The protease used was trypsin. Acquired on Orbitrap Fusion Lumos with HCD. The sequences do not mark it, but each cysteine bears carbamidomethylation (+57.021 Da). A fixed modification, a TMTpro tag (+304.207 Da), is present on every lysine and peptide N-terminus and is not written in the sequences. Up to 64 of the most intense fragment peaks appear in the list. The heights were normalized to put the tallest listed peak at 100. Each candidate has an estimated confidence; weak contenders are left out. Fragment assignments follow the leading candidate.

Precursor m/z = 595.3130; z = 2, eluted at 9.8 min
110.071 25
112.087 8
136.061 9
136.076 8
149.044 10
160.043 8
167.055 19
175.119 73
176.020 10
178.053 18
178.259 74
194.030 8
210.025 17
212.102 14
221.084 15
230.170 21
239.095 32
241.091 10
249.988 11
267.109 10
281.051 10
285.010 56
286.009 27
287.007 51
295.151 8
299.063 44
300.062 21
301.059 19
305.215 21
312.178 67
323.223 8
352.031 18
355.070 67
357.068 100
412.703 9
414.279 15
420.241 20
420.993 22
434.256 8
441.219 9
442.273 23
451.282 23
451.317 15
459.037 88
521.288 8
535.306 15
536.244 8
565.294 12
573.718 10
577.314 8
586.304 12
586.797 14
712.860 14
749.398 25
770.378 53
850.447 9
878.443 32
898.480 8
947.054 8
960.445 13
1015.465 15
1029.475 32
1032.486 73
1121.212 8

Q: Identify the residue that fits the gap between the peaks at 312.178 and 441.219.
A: The difference is 129.041, which corresponds to glutamate (E), residue mass 129.043.

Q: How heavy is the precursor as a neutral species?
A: 1188.611 Da = 2 × (m/z − 1.00728).

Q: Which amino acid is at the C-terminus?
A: Arginine (R).

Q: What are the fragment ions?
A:
175.119 y1+
312.178 y2+
441.219 y3+
770.378 y6+
420.241 b1+
521.288 b2+
749.398 b4+
878.443 b5+
295.151 y2-NH3+
850.447 a5+
586.304 p-H2O++
586.797 p-NH3++
110.071 imm(H)
112.087 imm(R-NH3)
305.215 intact tag

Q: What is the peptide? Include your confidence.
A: DTVEEHR
Probability: 99%

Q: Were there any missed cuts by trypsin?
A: Missed sites: 0.

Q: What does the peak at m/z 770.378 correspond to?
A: m/z 770.378 is labelled y6+, which refers to the last 6 residues (TVEEHR), charge 1+.

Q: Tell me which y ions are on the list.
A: y1, y2, y3 and y6.

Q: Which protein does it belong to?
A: Tryptophan--tRNA ligase, cytoplasmic (Wars1, P32921), residues 386 to 392.